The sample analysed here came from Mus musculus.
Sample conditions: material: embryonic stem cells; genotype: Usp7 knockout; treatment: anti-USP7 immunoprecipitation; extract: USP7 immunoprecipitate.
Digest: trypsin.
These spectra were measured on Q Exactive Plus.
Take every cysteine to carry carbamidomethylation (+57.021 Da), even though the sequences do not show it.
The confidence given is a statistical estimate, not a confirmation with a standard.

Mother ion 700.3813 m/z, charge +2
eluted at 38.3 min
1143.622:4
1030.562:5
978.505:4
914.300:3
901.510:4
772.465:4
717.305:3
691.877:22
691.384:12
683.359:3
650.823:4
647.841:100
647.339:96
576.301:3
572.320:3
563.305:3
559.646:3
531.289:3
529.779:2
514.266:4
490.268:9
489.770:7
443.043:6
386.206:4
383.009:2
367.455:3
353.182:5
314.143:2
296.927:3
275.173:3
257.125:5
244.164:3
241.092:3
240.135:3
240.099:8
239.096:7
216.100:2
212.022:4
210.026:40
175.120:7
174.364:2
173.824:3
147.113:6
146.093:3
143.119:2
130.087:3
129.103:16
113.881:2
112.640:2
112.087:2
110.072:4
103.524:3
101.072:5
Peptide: QQLEELKQQQK
Est. probability: 99%
Elemental formula: C59H102N18O21
Precursor error: +1.0 ppm
Explained intensity: 28%
Bond coverage: 7 of 10
Protein's organism: Mus musculus
Precursor neutral mass: 1398.748 Da
Annotation: 101.072 [a1], 129.103 [y1-H2O], 130.087 [y1-NH3], 147.113 [y1], 240.099 [b2-NH3], 257.125 [b2], 275.173 [y2], 353.182 [b3-NH3], 386.206 [y3-NH3], 490.268 [b8-H2O++], 514.266 [y4-NH3], 531.289 [y4], 563.305 [b9++], 572.320 [y9++], 691.384 [prec-H2O++], 691.877 [prec-NH3++], 772.465 [y6], 901.510 [y7], 1030.562 [y8], 1143.622 [y9]